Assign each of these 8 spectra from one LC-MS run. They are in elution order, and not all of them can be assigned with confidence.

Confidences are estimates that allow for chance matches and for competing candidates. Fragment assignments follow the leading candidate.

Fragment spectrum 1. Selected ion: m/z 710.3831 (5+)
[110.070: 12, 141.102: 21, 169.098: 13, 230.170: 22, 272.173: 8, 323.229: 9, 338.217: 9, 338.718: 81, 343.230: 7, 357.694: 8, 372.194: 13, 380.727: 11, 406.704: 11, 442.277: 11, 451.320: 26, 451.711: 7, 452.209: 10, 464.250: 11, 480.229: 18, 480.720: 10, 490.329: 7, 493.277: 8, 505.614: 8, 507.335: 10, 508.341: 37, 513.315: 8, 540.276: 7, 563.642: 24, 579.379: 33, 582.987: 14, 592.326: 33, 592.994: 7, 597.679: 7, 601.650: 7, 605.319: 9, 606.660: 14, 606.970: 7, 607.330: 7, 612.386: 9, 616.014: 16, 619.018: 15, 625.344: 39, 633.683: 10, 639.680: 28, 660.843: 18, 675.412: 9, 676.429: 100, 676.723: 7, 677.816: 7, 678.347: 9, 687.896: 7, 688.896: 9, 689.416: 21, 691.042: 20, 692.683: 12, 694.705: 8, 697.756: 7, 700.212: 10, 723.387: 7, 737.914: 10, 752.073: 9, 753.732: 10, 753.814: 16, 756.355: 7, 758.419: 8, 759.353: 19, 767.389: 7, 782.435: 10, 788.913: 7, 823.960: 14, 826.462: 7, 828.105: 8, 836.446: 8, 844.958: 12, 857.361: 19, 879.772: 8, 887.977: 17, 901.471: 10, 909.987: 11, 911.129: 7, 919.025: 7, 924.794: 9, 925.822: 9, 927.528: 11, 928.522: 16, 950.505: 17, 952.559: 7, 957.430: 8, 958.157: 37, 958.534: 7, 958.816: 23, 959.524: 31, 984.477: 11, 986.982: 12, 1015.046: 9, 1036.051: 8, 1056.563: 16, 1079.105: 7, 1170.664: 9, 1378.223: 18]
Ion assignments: 451.320: y1 +K[+304.2071], 508.341: y2 +G, 579.379: y3 +A, 676.429: y4 +P, 338.718: y4^2, 464.250: b5^2, 737.914: b7^2 +DK[+304.2071], 844.958: b9^2 +VD, 563.642: b9^3, 606.660: b10^3 +E, 639.680: b11^3 +V, 1036.051: b13^2 +PG, 691.042: b13^3, 958.157: b21^3, 490.329: y2-H2O, 836.446: b9-NH3^2, 950.505: b11-NH3^2, 540.276: internal PGLSGQ, 110.070: immonium H
First choice: [+304.2071]-R[+0.9840]AEHQDK[+304.2071]VDEVPGLSGQSDDVPAGK[+304.2071] - outside chance, 20% / [+304.2071]-RAEHQ[+0.9840]DK[+304.2071]VDEVPGLSGQSDDVPAGK[+304.2071] - outside chance, 15%
These differ only in where the modification sits.

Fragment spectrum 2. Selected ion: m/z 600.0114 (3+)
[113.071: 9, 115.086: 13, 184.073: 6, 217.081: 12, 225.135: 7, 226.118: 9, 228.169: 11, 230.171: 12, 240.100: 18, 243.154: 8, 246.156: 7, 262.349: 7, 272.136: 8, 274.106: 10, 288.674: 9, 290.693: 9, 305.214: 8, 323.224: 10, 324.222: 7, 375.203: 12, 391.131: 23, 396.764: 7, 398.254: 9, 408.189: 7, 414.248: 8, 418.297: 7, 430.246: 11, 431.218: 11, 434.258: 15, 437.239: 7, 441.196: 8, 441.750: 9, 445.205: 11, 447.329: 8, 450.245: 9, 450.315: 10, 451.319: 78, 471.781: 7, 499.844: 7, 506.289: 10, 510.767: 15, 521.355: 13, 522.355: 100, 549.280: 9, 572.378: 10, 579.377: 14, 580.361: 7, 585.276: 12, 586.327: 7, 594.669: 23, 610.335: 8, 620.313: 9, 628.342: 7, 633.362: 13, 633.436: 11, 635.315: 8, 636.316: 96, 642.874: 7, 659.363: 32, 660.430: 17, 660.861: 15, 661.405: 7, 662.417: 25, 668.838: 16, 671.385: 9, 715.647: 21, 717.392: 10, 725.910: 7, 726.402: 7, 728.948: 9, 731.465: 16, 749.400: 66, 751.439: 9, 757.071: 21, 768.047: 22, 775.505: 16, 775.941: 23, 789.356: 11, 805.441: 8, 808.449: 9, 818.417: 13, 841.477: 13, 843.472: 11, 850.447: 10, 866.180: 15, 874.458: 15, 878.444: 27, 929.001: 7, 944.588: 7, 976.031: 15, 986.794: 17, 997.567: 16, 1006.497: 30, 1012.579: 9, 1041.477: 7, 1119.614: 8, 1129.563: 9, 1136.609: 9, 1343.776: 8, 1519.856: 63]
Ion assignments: 451.319: y1 +K[+304.2071], 522.355: y2 +A, 434.258: b1 +[+304.2071]-E, 636.316: b3 +SD, 749.400: b4 +I, 878.444: b5 +E, 850.447: a5, 305.214: whole tag
First choice: [+304.2071]-ESDIEQ[+0.9840]LRAK[+304.2071] - probable, 85% / [+304.2071]-ESDIEQLRAK[+304.2071] via the M+1 peak - outside chance, 5%
Either deamidation, or the instrument picked a heavier isotope.
Theoretical neutral mass: 1797.0129 Da; Error: -0.3 ppm; Matched intensity: 27%

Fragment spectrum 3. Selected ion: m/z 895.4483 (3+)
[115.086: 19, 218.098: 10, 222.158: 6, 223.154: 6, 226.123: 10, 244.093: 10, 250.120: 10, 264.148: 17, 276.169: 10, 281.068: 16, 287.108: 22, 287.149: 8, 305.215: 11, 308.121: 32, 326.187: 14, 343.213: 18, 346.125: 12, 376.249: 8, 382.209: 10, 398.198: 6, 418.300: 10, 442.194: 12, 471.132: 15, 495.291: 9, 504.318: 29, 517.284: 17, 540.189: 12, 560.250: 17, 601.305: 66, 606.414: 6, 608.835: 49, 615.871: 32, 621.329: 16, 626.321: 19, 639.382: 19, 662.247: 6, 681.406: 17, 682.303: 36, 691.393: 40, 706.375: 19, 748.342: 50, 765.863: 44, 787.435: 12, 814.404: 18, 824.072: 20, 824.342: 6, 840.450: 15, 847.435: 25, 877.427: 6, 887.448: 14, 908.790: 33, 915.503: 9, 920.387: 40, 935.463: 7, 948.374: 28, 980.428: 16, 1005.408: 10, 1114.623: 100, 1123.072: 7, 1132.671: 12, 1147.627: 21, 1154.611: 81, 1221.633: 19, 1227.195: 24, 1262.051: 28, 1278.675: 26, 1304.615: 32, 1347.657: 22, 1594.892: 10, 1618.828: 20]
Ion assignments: 343.213: y3 +PAR, 626.321: y6 +GPE, 814.404: y8 +TS, 1154.611: y11 +LNL, 376.249: b1 +[+304.2071]-A, 504.318: b2 +Q, 787.435: b4 +WP, 915.503: b5 +Q, 326.187: y3-NH3, 305.215: whole tag
First choice: [+304.2071]-AQWPQSEDEGPLNLTSGPEPAR via the M+1 peak - favoured, 75%

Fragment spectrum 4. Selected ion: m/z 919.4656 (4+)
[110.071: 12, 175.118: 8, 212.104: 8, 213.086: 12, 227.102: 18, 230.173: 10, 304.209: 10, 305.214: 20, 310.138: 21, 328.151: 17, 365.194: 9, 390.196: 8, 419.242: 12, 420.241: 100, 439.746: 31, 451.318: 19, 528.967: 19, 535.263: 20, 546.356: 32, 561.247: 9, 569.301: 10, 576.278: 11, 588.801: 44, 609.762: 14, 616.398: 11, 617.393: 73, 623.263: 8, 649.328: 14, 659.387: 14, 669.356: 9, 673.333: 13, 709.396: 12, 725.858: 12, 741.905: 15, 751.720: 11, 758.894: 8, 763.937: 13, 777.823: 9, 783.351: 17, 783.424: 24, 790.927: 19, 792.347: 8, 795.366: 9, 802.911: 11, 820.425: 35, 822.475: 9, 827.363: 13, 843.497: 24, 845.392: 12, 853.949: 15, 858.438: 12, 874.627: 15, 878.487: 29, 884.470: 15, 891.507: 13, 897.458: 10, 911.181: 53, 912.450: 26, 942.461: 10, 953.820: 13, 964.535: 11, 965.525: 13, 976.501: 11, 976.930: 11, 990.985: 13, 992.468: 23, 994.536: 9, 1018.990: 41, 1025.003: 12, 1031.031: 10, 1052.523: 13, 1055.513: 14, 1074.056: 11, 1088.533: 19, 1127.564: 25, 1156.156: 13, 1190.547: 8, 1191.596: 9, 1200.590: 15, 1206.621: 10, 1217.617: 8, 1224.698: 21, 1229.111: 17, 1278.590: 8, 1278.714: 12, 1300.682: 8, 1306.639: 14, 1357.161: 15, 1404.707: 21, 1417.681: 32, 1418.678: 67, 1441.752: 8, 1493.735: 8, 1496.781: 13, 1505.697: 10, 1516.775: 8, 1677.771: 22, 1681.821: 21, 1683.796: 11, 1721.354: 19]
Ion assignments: 451.318: y1 +K[+304.2071], 878.487: y6, 439.746: y6^2, 965.525: y7 +S, 1278.714: y10 +LSL, 1516.775: y12 +TD[+21.9819], 758.894: y12^2, 858.438: y14^2 +QA, 1052.523: y18^2, 1200.590: y22^2, 546.356: b3 +[+304.2071]-AGL, 617.393: b4 +A, 1191.596: y22-H2O^2, 1306.639: y24-H2O^2, 1357.161: y25-H2O^2, 305.214: whole tag
First choice: [+304.2071]-AGLAPETTETPAGASETAQATDLSLSPGGESK[+304.2071] and a sodium ion in place of a proton (+21.982 Da), position not fixed by the fragments - uncertain, 40%

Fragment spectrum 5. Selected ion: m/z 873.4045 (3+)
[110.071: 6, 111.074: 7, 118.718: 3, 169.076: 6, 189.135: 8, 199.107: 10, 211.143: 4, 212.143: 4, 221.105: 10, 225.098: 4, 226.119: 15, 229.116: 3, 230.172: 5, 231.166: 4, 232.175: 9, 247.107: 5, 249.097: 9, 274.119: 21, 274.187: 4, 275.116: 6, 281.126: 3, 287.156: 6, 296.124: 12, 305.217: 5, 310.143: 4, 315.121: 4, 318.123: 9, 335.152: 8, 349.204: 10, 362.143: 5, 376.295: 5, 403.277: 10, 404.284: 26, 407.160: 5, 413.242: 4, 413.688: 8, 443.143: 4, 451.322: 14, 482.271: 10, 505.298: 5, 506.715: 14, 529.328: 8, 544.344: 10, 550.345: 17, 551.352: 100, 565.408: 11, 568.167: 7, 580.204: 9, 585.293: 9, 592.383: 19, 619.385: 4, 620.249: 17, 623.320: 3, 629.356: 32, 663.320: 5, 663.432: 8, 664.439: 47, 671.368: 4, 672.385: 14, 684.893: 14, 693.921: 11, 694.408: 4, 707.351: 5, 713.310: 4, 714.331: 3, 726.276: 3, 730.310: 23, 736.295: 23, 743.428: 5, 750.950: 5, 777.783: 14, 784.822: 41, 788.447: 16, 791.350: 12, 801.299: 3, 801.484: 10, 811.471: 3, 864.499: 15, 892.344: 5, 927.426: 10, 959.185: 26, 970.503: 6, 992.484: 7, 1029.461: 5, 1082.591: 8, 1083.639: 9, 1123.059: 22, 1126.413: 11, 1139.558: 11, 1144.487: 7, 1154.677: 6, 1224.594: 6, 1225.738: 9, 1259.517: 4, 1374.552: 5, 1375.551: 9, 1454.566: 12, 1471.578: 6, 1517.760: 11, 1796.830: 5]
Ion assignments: 335.152: y2 +C[+57.0215]R, 585.293: y4 +HL, 714.331: y5 +E, 1029.461: y7 +WE, 1144.487: y8 +D, 1259.517: y9 +D, 1374.552: y10 +D, 1471.578: y11 +P, 736.295: y11^2, 784.822: y12^2 +P, 404.284: b1 +[+304.2071]-V, 551.352: b2 +F, 664.439: b3 +I, 318.123: y2-NH3, 506.715: y7-NH3^2, 1454.566: y11-NH3, 376.295: a1, 310.143: internal PPD, 443.143: internal PDDD, 726.276: internal PPDDDW, 110.071: immonium H, 305.217: whole tag
First choice: [+304.2071]-VFIPEC[+57.0215]PPDDDWEEHLC[+57.0215]R - secure, 99%
Theoretical neutral mass: 2617.1902 Da; Error: +0.6 ppm; Matched intensity: 33%; Cleavage: one end was not made by the enzyme

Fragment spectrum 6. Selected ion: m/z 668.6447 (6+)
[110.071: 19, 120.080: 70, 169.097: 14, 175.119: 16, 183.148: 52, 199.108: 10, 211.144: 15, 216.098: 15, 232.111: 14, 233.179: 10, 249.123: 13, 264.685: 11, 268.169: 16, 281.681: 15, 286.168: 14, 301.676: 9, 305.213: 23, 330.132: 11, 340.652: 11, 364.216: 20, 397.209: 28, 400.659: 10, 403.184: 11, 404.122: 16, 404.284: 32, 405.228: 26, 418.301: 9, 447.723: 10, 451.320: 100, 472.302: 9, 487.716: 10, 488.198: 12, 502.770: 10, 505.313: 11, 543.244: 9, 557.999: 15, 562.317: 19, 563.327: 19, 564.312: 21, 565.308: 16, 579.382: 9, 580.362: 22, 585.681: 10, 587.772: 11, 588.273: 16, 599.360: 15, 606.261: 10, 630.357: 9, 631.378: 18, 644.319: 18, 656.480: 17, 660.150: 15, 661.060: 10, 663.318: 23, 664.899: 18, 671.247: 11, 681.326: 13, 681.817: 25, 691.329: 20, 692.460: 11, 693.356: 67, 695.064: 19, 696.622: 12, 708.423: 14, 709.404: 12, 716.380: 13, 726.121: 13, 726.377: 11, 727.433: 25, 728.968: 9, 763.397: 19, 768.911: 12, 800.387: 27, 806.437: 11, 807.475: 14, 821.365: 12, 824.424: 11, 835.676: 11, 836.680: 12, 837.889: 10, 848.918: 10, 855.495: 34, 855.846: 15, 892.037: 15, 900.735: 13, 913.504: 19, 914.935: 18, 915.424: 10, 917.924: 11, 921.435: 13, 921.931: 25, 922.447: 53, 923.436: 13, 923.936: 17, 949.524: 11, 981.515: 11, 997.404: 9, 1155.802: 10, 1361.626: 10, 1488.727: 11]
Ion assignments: 451.320: y1 +K[+304.2071], 580.362: y2 +E, 727.433: y3 +F, 364.216: y3^2, 913.504: y5 +GE, 562.317: y7^2 +PI, 726.377: y10^2 +C[+57.0215]PA, 404.284: b1 +[+304.2071]-V, 564.312: b2 +C[+57.0215], 693.356: b3 +E, 806.437: b4 +L, 563.327: y2-NH3, 281.681: y2-H2O^2, 1361.626: b9-H2O, 397.209: internal PIGE, 404.122: internal C[+57.0215]QD, 488.198: internal PMC[+57.0215]V, 120.080: immonium F, 305.213: whole tag
First choice: [+304.2071]-VC[+57.0215]ELDENNTPMC[+57.0215]VC[+57.0215]QDPTSC[+57.0215]PAPIGEFEK[+304.2071] via the M+1 peak - probable, 90%
Theoretical neutral mass: 4004.8220 Da; Matched intensity: 31%

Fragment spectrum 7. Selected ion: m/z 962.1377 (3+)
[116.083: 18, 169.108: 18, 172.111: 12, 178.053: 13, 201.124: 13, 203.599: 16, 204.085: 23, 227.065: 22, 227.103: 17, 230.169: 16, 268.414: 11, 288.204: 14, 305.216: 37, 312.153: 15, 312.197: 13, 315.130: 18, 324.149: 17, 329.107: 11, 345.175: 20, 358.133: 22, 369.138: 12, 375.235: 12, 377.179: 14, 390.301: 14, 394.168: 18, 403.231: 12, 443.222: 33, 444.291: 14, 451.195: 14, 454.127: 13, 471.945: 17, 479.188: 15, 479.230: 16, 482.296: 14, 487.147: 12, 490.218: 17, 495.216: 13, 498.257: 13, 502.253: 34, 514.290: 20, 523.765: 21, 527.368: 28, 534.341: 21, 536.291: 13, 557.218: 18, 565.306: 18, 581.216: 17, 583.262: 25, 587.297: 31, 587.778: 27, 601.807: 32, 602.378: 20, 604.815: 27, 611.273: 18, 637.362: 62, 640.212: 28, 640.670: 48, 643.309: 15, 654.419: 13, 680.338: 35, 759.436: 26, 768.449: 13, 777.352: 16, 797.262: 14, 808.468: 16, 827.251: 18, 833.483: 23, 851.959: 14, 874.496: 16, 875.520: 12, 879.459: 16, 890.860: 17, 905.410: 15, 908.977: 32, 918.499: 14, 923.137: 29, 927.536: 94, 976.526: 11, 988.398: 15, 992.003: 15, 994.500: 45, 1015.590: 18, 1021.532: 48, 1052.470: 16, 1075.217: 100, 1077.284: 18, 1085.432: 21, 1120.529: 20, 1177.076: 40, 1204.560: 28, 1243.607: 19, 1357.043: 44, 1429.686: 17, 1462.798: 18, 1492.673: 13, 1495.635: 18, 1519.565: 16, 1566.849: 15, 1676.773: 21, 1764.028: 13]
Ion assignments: 288.204: y2 +IR, 403.231: y3 +D, 1492.673: y13, 1676.773: y15 +AL, 637.362: b3 +[+304.2071]-NAF, 879.459: b5 +NQ, 994.500: b6 +D, 643.309: y5-H2O, 305.216: whole tag
First choice: [+304.2071]-NAFNQDITALMQGEETVGEEDIR - outside chance, 35%

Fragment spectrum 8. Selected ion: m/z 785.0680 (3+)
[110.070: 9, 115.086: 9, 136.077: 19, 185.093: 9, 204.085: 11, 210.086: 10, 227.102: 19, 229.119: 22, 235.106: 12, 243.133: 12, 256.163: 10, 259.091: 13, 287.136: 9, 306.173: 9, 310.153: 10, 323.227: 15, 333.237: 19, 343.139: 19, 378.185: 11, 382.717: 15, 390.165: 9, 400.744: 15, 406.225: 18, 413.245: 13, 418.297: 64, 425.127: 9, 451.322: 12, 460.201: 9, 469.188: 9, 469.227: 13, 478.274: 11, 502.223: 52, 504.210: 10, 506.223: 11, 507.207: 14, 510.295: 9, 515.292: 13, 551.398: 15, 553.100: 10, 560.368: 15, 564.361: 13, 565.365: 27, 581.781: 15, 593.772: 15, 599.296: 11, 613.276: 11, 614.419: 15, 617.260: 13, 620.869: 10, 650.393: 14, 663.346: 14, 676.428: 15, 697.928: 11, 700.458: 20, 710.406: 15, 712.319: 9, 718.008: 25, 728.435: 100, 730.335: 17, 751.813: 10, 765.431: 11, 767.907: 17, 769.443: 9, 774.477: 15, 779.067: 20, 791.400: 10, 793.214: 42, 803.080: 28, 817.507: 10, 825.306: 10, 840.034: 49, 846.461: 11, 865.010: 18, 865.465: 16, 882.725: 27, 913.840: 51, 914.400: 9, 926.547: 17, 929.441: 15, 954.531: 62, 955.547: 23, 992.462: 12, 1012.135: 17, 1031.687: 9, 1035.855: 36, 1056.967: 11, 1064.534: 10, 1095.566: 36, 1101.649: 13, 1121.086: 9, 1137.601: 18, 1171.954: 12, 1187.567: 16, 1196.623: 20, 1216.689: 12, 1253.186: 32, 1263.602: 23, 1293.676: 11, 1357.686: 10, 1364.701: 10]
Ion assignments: 502.223: y4, 617.260: y5 +D, 730.335: y6 +L, 929.441: y8 +QA, 418.297: b1 +[+304.2071]-I, 565.365: b2 +F, 728.435: b3 +Y, 954.531: b5 +PE, 287.136: y2-NH3, 712.319: y6-H2O, 710.406: b3-H2O, 779.067: precursor-H2O^3, 390.165: internal YPE, 469.227: internal PEIE, 136.077: immonium Y
First choice: [+304.2071]-IFYPEIEEVQALDDT[-18.0106]ER - uncertain, 55% / [+304.2071]-IFYPEIEEVQALDD[-18.0106]TER - outside chance, 30%
These differ only in where the modification sits.

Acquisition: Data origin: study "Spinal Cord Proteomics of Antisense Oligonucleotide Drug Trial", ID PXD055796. Sample source (organism): Homo sapiens. Sample details: run type: fraction series; material: spinal cord tissue; extract: high-pH reversed-phase peptide fraction; fraction: 55. Proteolysis was carried out with trypsin. The mass spectrometer used was Orbitrap Astral, with HCD as the fragmentation method.